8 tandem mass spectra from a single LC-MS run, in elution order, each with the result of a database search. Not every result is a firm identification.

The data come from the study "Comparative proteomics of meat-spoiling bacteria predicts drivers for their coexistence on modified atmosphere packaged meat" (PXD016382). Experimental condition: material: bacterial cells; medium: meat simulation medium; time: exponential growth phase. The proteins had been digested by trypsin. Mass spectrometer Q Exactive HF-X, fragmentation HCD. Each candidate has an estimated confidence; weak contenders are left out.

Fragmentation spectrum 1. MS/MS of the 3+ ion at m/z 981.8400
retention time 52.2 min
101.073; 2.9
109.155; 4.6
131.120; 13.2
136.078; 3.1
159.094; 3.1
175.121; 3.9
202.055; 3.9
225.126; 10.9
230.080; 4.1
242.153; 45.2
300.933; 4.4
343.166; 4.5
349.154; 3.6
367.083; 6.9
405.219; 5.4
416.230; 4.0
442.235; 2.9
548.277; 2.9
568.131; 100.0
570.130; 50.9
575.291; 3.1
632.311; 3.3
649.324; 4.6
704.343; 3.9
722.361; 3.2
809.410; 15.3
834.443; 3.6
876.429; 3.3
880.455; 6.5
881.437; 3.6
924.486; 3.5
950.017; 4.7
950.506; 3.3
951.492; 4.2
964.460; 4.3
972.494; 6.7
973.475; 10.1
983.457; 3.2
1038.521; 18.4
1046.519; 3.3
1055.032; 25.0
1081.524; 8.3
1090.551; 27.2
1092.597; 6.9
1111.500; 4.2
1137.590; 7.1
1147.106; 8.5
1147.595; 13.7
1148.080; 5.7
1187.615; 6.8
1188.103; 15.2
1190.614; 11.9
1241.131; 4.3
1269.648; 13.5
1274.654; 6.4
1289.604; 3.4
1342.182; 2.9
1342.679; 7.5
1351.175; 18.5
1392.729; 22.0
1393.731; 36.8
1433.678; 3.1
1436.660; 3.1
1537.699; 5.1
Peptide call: IQYGTSLAFPISSMTAHVSAAPNHQTGR via the M+1 peak [99%]
Fragment matches: {"175.121": "y(1) +R", "809.410": "y(7)", "880.455": "y(8) +A", "951.492": "y(9) +A", "1038.521": "y(10) +S", "1137.590": "y(11) +V", "1274.654": "y(12) +H", "876.429": "y(17)++", "1055.032": "y(20)++ +FPI", "1090.551": "y(21)++ +A", "1147.106": "y(22)++ +L", "1190.614": "y(23)++ +S", "1241.131": "y(24)++ +T", "1269.648": "y(25)++ +G", "1351.175": "y(26)++ +Y", "242.153": "b(2) +IQ", "405.219": "b(3) +Y", "834.443": "b(8)", "972.494": "y(19)-H2O++", "1046.519": "y(20)-NH3++", "1342.182": "y(26)-H2O++", "1342.679": "y(26)-NH3++", "225.126": "b(2)-NH3", "632.311": "b(6)-H2O", "349.154": "int QYG", "101.073": "immonium Q", "136.078": "immonium Y"}

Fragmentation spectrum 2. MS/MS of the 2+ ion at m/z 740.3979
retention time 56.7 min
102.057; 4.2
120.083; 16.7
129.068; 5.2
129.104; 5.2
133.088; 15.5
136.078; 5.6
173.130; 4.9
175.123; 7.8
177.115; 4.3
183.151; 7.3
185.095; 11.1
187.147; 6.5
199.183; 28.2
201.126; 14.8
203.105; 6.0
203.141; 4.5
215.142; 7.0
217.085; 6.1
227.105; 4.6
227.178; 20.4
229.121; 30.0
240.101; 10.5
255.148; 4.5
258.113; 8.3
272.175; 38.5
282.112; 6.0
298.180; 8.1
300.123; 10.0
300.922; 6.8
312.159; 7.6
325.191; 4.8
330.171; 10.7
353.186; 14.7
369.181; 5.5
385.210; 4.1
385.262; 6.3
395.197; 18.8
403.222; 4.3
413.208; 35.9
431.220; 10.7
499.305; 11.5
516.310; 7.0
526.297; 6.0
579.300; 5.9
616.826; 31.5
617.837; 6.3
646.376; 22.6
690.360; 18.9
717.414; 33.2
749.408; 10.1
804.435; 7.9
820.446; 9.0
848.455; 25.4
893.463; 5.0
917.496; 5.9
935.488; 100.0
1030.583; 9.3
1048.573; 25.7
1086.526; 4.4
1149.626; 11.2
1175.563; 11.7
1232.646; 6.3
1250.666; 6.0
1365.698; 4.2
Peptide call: IDTTISMAFNIPR via the M+1 peak [99%]
Fragment matches: {"175.123": "y(1) +R", "272.175": "y(2) +P", "385.262": "y(3) +I", "499.305": "y(4) +N", "646.376": "y(5) +F", "717.414": "y(6) +A", "848.455": "y(7) +M", "935.488": "y(8) +S", "1048.573": "y(9) +I", "1149.626": "y(10) +T", "1250.666": "y(11) +T", "1365.698": "y(12) +D", "229.121": "b(2) +ID", "330.171": "b(3) +T", "431.220": "b(4) +T", "255.148": "y(2)-NH3", "312.159": "b(3)-H2O", "413.208": "b(4)-H2O", "526.297": "b(5)-H2O", "201.126": "a(2)", "403.222": "a(4)", "185.095": "int TT-H2O", "187.147": "int TI-CO", "203.105": "int TT", "215.142": "int TI", "217.085": "int DT", "325.191": "int NIP", "120.083": "immonium F"}

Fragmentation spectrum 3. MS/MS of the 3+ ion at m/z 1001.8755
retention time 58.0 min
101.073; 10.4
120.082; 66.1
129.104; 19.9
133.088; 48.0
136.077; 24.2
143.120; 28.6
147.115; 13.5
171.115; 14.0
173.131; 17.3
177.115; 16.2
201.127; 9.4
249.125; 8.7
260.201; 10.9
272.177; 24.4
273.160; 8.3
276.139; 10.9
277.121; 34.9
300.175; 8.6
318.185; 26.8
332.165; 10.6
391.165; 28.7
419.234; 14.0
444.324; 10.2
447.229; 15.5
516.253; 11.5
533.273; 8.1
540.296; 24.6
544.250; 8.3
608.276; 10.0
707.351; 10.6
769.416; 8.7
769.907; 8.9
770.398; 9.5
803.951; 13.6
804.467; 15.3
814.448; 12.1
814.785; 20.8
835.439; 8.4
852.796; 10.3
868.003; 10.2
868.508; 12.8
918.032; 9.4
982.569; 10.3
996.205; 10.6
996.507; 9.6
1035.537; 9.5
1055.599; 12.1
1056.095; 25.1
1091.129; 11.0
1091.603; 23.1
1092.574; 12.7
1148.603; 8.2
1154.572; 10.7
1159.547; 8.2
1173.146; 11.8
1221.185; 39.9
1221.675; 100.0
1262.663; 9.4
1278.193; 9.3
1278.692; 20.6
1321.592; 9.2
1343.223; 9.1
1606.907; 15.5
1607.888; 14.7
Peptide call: GIFENPYAFEVKPQQHTLEESIALLK via the M+2 peak [55%] or GIFENPYAFEVKPQQ[+0.9840]HTLEESIALLK via the M+1 peak [15%] or GIFENPYAFEVKPQ[+0.9840]QHTLEESIALLK via the M+1 peak [10%] or GIFEN[+0.9840]PYAFEVKPQQHTLEESIALLK via the M+1 peak [5%]
Fragment matches, taking the likeliest candidate: {"147.115": "y(1) +K", "260.201": "y(2) +L", "444.324": "y(4) +AL", "1606.907": "y(14)", "803.951": "y(14)++", "868.003": "y(15)++ +K", "1055.599": "y(18)++ +FEV", "1091.129": "y(19)++ +A", "1221.185": "y(21)++ +PY", "1278.193": "y(22)++ +N", "171.115": "b(2) +GI", "318.185": "b(3) +F", "447.229": "b(4) +E", "129.104": "y(1)-H2O", "300.175": "b(3)-H2O", "544.250": "b(5)-NH3", "143.120": "a(2)", "419.234": "a(4)", "332.165": "int PYA", "391.165": "int FEN", "608.276": "int PYAFE", "707.351": "int PYAFEV", "101.073": "immonium Q", "120.082": "immonium F", "136.077": "immonium Y", "868.508": "y(15)++ isotope", "1056.095": "y(18)++ isotope", "1278.692": "y(22)++ isotope"}

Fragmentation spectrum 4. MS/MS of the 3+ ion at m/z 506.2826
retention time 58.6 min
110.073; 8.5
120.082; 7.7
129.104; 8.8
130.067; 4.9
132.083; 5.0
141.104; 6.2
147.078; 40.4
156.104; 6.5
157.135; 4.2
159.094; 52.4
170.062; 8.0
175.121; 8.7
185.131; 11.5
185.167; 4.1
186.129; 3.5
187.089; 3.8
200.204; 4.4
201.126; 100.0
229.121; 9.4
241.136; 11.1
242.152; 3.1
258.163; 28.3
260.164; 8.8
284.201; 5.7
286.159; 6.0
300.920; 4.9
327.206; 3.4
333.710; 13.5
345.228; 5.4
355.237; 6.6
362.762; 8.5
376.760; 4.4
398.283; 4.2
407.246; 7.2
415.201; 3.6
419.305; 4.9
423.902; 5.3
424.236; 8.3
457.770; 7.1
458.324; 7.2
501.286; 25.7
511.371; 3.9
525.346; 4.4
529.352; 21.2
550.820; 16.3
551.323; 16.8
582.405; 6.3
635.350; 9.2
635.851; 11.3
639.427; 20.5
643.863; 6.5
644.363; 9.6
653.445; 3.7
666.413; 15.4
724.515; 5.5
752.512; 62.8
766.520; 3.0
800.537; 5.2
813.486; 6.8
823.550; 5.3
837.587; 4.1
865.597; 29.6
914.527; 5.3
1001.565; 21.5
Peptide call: DIWVSTFHALAVR via the M+2 peak [99%]
Fragment matches: {"175.121": "y(1) +R", "345.228": "y(3) +AV", "529.352": "y(5) +AL", "666.413": "y(6) +H", "333.710": "y(6)++", "813.486": "y(7) +F", "407.246": "y(7)++", "914.527": "y(8) +T", "457.770": "y(8)++", "1001.565": "y(9) +S", "501.286": "y(9)++", "550.820": "y(10)++ +V", "643.863": "y(11)++ +W", "229.121": "b(2) +DI", "415.201": "b(3) +W", "635.350": "y(11)-NH3++", "201.126": "a(2)", "157.135": "int AL-CO", "185.131": "int AL", "258.163": "int WV-CO", "284.201": "int LAV", "286.159": "int WV", "355.237": "int ALAV", "110.073": "immonium H", "120.082": "immonium F", "159.094": "immonium W", "551.323": "y(10)++ isotope", "635.851": "y(11)-NH3++ isotope", "644.363": "y(11)++ isotope"}

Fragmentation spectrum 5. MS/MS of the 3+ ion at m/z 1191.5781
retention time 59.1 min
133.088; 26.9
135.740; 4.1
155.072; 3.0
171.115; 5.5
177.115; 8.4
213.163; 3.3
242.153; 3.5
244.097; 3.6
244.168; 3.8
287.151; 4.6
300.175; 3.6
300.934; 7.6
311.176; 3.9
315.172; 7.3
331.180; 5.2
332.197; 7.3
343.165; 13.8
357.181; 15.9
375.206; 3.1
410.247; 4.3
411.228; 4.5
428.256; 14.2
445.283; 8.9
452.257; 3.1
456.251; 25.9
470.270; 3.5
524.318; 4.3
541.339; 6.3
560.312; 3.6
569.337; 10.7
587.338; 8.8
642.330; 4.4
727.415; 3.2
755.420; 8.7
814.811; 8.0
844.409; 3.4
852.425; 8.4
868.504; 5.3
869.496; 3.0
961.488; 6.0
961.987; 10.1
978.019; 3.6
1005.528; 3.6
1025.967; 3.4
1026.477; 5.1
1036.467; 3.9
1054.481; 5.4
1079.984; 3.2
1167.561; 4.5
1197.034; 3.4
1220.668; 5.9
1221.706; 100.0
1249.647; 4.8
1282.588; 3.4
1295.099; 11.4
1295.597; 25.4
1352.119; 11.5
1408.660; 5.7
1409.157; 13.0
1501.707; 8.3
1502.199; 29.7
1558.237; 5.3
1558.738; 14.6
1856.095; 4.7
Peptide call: LGADVIWLN[+0.9840]PVYASPDKDNGYDISDYEDINAK via the M+1 peak [45%] or LGADVIWLNPVYASPDKDNGYDISDYEDINAK via the M+2 peak [40%] or something unlisted [15%]
Fragment matches, taking the likeliest candidate: {"332.197": "y(3) +NAK", "445.283": "y(4) +I", "560.312": "y(5) +D", "852.425": "y(7) +YE", "1054.481": "y(9) +SD", "1167.561": "y(10) +I", "1282.588": "y(11) +D", "1036.467": "y(18)++", "1079.984": "y(19)++ +S", "1197.034": "y(21)++ +YA", "1295.099": "y(23)++ +PV", "1409.157": "y(25)++ +LN[+0.9840]", "1502.199": "y(26)++ +W", "1558.738": "y(27)++ +I", "171.115": "b(2) +LG", "242.153": "b(3) +A", "357.181": "b(4) +D", "456.251": "b(5) +V", "569.337": "b(6) +I", "755.420": "b(7) +W", "868.504": "b(8) +L", "315.172": "y(3)-NH3", "428.256": "y(4)-NH3", "541.339": "a(6)", "213.163": "int VI", "244.097": "int GAD", "300.175": "int IW", "343.165": "int DIN", "1295.597": "y(23)++ isotope"}

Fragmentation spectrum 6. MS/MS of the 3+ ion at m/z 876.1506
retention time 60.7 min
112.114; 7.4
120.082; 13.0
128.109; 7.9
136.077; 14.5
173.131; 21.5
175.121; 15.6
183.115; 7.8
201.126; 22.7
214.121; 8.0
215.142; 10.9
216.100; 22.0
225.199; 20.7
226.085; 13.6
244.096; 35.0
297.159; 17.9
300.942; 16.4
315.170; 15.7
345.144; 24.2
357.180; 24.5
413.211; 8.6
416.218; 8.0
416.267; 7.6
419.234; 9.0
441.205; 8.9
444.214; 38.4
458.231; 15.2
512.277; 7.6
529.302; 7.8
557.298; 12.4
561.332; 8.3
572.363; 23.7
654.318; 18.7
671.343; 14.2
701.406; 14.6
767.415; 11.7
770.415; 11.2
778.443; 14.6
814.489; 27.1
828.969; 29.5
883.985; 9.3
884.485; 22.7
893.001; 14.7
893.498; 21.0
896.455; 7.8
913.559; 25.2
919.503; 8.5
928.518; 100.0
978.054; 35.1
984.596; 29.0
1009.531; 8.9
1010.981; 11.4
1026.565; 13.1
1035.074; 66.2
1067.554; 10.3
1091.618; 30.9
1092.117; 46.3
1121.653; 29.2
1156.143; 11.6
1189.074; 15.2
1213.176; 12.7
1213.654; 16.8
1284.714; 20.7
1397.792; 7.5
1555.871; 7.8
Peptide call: VTNELNVAQTGTLYHAVLEGVLQR via the M+1 peak [99%]
Fragment matches: {"175.121": "y(1) +R", "416.267": "y(3) +LQ", "572.363": "y(5) +GV", "701.406": "y(6) +E", "814.489": "y(7) +L", "913.559": "y(8) +V", "984.596": "y(9) +A", "1121.653": "y(10) +H", "561.332": "y(10)++", "1284.714": "y(11) +Y", "1555.871": "y(14) +GTL", "778.443": "y(14)++", "828.969": "y(15)++ +T", "893.001": "y(16)++ +Q", "928.518": "y(17)++ +A", "978.054": "y(18)++ +V", "1035.074": "y(19)++ +N", "1091.618": "y(20)++ +L", "1156.143": "y(21)++ +E", "201.126": "b(2) +VT", "315.170": "b(3) +N", "444.214": "b(4) +E", "557.298": "b(5) +L", "671.343": "b(6) +N", "770.415": "b(7) +V", "883.985": "y(16)-H2O++", "884.485": "y(16)-NH3++", "919.503": "y(17)-H2O++", "1026.565": "y(19)-NH3++", "183.115": "b(2)-H2O", "297.159": "b(3)-H2O", "654.318": "b(6)-NH3", "173.131": "a(2)", "416.218": "a(4)", "529.302": "a(5)", "214.121": "int NV", "215.142": "int TL", "216.100": "int TN", "226.085": "int NE-H2O", "244.096": "int NE", "345.144": "int TNE", "357.180": "int NEL", "458.231": "int TNEL", "136.077": "immonium Y", "893.498": "y(16)++ isotope", "1092.117": "y(20)++ isotope"}

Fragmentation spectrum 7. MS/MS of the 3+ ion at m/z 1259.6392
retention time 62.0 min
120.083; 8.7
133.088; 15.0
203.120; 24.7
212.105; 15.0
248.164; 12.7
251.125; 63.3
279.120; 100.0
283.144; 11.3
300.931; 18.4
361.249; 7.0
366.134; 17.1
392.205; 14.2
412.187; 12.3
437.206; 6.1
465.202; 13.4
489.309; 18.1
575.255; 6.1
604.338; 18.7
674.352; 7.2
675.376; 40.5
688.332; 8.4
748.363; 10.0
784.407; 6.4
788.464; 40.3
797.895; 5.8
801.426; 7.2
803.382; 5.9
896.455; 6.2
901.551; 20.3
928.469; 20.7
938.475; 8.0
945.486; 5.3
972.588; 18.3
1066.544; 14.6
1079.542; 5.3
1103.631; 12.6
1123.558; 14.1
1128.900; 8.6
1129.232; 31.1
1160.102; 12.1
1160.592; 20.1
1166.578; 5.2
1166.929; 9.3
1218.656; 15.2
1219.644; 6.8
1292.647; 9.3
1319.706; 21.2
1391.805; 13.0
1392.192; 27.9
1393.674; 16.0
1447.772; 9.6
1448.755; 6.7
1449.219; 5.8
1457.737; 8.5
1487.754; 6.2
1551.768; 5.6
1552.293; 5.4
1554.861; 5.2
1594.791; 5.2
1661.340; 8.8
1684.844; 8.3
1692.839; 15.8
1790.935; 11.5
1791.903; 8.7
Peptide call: FMLPNAEYLIHQPM[+15.9949]GGAVGGTQQTDMAIIADQLTK via the M+1 peak [85%] or FMLPNAEYLIHQPM[+15.9949]GGAVGGTQQ[+0.9840]TDMAIIADQLTK [5%] or FMLPNAEYLIHQPM[+15.9949]GGAVGGTQ[+0.9840]QTDMAIIADQLTK [5%]
Fragment matches, taking the likeliest candidate: {"248.164": "y(2) +TK", "361.249": "y(3) +L", "489.309": "y(4) +Q", "604.338": "y(5) +D", "675.376": "y(6) +A", "788.464": "y(7) +I", "901.551": "y(8) +I", "972.588": "y(9) +A", "1103.631": "y(10) +M", "1218.656": "y(11) +D", "1319.706": "y(12) +T", "1447.772": "y(13) +Q", "1790.935": "y(17)", "945.486": "y(18)++ +V", "1160.102": "y(23)++", "1292.647": "y(25)++ +HQ", "1551.768": "y(29)++", "1692.839": "y(32)++ +PNA", "1128.900": "y(32)+++", "279.120": "b(2) +FM", "392.205": "b(3) +L", "674.352": "b(6) +PNA", "803.382": "b(7) +E", "1079.542": "b(9) +YL", "1457.737": "b(12) +IHQ", "1393.674": "b(26)-H2O++", "251.125": "a(2)", "212.105": "int PN", "283.144": "int PNA", "412.187": "int PNAE", "575.255": "int PNAEY", "120.083": "immonium F", "1129.232": "y(32)+++ isotope"}

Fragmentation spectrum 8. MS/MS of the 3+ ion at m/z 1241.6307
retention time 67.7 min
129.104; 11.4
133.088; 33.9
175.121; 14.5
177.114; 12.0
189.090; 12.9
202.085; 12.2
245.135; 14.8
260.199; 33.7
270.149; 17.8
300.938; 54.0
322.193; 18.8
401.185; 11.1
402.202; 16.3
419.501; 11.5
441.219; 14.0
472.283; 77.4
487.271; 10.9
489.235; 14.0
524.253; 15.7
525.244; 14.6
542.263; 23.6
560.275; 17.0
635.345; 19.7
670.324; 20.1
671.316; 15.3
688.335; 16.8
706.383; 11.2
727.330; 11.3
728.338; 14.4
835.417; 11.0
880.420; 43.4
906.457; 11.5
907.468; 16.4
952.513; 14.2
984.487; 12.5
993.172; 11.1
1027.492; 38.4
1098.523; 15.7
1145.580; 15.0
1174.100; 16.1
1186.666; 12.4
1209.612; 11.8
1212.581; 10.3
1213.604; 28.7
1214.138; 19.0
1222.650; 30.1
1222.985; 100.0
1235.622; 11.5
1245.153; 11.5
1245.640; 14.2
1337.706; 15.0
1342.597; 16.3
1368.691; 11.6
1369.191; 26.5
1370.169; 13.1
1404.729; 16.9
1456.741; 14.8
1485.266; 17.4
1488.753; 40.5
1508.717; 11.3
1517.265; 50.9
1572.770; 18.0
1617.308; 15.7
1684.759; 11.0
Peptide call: TSVNSAQGPAATM[+15.9949]AASDQ[+0.9840]LSGALTHLFAVAEAYPDLK via the M+2 peak [90%]
Fragment matches: {"260.199": "y(2) +LK", "472.283": "y(4) +PD", "635.345": "y(5) +Y", "706.383": "y(6) +A", "835.417": "y(7) +E", "906.457": "y(8) +A", "1174.100": "y(22)++", "1209.612": "y(23)++ +A", "1245.153": "y(24)++ +A", "1369.191": "y(26)++ +TM[+15.9949]", "1404.729": "y(27)++ +A", "1488.753": "y(29)++ +PA", "1517.265": "y(30)++ +G", "189.090": "b(2) +TS", "402.202": "b(4) +VN", "489.235": "b(5) +S", "560.275": "b(6) +A", "688.335": "b(7) +Q", "984.487": "b(11)", "129.104": "y(1)-H2O", "1456.741": "y(13)-NH3", "1485.266": "y(30)-CH4SO++", "1572.770": "y(31)-NH3++", "270.149": "b(3)-H2O", "542.263": "b(6)-H2O", "670.324": "b(7)-H2O", "671.316": "b(7)-NH3", "728.338": "b(8)-NH3", "202.085": "int NS", "401.185": "int NSAQ", "907.468": "y(8) isotope"}